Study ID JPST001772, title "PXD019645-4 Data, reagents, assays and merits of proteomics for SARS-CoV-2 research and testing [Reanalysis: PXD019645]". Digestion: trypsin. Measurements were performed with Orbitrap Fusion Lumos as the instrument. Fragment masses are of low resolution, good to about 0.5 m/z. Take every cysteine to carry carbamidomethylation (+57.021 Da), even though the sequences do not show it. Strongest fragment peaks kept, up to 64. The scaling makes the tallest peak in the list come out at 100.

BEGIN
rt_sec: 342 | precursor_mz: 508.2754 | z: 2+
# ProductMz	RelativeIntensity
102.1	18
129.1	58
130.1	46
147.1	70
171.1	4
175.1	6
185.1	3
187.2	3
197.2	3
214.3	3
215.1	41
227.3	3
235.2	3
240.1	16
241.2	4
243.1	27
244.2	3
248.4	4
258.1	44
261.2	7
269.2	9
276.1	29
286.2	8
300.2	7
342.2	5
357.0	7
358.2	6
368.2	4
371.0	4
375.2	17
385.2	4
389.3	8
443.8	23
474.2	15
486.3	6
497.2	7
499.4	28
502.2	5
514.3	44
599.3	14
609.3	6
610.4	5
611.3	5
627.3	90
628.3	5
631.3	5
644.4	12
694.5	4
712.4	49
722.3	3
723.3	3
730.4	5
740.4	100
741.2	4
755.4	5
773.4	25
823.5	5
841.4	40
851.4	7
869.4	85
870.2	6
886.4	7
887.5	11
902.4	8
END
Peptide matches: {"QQQELLEK": 0.55, "RVEELQNK": 0.45}
Different peptides fit this precursor.
Neutral mass: 1014.536 Da
Ion assignments (top candidate): y1-18 129.1, y1 147.1, b2-17 240.1, y2-18 258.1, y2 276.1, b3-17 368.2, b3 385.2, y3 389.3, b4-17 497.2, prec-18^2 499.4, y4 502.2, b4 514.3, a5 599.3, b5-18 609.3, b5 627.3, b5 isotope 628.3, y5 631.3, b6-18 722.3, b6 740.4, b6 isotope 741.2, b7-18 851.4, b7 869.4, b7 isotope 870.2, y7 887.5